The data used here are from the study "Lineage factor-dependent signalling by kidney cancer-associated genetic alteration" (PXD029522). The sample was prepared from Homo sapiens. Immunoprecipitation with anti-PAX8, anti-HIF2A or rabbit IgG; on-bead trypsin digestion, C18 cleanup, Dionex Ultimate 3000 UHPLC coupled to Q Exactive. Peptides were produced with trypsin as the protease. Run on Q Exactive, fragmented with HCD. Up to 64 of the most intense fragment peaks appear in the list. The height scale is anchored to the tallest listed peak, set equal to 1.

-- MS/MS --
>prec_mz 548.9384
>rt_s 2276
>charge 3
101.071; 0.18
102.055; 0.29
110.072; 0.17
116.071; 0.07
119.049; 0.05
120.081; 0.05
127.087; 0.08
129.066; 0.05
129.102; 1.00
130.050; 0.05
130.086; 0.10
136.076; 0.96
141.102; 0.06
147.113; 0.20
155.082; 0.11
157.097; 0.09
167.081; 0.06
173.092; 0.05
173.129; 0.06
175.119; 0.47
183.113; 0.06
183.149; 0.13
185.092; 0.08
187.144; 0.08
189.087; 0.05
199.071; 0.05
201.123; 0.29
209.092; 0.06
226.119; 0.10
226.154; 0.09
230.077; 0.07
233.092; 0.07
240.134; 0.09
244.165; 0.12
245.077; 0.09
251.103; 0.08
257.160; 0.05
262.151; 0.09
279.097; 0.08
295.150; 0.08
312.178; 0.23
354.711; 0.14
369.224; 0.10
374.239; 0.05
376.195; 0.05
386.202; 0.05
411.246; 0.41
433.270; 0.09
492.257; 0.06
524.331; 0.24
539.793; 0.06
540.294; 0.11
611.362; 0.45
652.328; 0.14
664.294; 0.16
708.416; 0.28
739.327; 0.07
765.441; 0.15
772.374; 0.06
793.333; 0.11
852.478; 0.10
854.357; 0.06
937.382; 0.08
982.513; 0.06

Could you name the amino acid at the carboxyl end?
Arginine (R).

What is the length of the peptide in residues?
A total of 14 residues.

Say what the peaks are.
175.119 [y_1 +R] | 312.178 [y_2 +H] | 411.246 [y_3 +V] | 524.331 [y_4 +I] | 611.362 [y_5 +S] | 708.416 [y_6 +P] | 354.711 [y_6^2] | 765.441 [y_7 +G] | 257.160 [b_2 +KQ] | 386.202 [b_3 +E] | 664.294 [b_5 +YD] | 793.333 [b_6 +E] | 937.382 [b_8 +SG] | 295.150 [y_2-NH3] | 240.134 [b_2-NH3] | 185.092 [b_3-NH3^2] | 127.087 [int. GP-CO] | 155.082 [int. GP] | 173.129 [int. SI-CO] | 183.113 [int. SI-H2O] | 201.123 [int. SI] | 245.077 [int. DE] | 251.103 [int. YD-CO] | 279.097 [int. YD] | 101.071 [Imm-Q] | 102.055 [Imm-E] | 110.072 [Imm-H] | 136.076 [Imm-Y]

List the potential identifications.
KQEYDESGPSIVHR
How sure: 0.99
Other candidates: none

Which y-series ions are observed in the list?
y1, y2, y3, y4, y5, y6 and y7.